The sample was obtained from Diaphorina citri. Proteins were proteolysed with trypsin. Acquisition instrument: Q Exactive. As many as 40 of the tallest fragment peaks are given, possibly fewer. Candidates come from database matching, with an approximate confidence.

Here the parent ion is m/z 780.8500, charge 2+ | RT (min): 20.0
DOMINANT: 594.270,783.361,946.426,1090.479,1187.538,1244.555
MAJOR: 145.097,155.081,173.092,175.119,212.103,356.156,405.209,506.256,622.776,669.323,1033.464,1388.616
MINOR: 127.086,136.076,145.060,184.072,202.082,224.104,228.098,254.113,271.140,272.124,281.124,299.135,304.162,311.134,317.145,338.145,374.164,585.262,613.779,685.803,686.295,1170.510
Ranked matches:
- ATGSGPGSYNYTTER	0.99
Elemental formula: C65H97N19O26
Theoretical neutral mass: 1559.6852 Da
Precursor error: +0.1 ppm
Share of listed intensity explained: 90%
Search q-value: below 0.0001
Source protein: Protein anoxia up-regulated (LOC103513598, A0A1S3D8S7)
Taxon: Diaphorina citri
Neutral mass: 1559.685 Da
Stretches of unproven order: A1-T2, G3-S4
Peak labels:
| m/z | ion |
|---|---|
| 175.12 | y1 |
| 304.16 | y2 |
| 405.21 | y3 |
| 506.26 | y4 |
| 669.32 | y5 |
| 783.36 | y6 |
| 946.43 | y7 |
| 1033.46 | y8 |
| 1090.48 | y9 |
| 1187.54 | y10 |
| 594.27 | y10^2 |
| 1244.56 | y11 |
| 622.78 | y11^2 |
| 1388.62 | y13 |
| 173.09 | b2 |
| 317.15 | b4 |
| 374.16 | b5 |
| 1170.51 | y10-NH3 |
| 585.26 | y10-H2O^2 |
| 613.78 | y11-H2O^2 |
| 685.80 | y13-H2O^2 |
| 686.30 | y13-NH3^2 |
| 155.08 | b2-H2O |
| 212.10 | b3-H2O |
| 299.14 | b4-H2O |
| 356.16 | b5-H2O |
| 145.10 | a2 |
| 145.06 | internal-GS |
| 184.07 | internal-GSG-H2O |
| 202.08 | internal-GSG |
| 136.08 | imm Y |